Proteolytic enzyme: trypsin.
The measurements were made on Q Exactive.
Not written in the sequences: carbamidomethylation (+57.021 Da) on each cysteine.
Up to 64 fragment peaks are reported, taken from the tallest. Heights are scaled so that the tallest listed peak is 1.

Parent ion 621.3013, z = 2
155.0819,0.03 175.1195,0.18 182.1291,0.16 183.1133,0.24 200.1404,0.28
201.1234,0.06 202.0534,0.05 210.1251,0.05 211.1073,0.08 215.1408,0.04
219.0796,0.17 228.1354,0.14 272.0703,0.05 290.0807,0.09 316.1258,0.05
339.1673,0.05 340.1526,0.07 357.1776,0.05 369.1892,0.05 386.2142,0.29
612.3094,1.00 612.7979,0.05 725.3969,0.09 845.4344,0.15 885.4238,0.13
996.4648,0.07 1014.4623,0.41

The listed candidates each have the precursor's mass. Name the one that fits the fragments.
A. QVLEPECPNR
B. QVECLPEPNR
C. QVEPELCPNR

(B)
Matched b and y ions by option: 4 for A, 8 for B and 6 for C.

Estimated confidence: secure
Fragment matches:
y5 612.3094
y8 1014.4623
y3 386.2142
a2 200.1404
y1 175.1195
b2 228.1354
y7 885.4238
y6 725.3969
int(EC) 290.0807
b2-NH3 211.1073
y8-H2O 996.4648
b3-NH3 340.1526
b3-H2O 339.1673
y3-NH3 369.1892
b3 357.1776
b2-H2O 210.1251
int(EC-H2O) 272.0703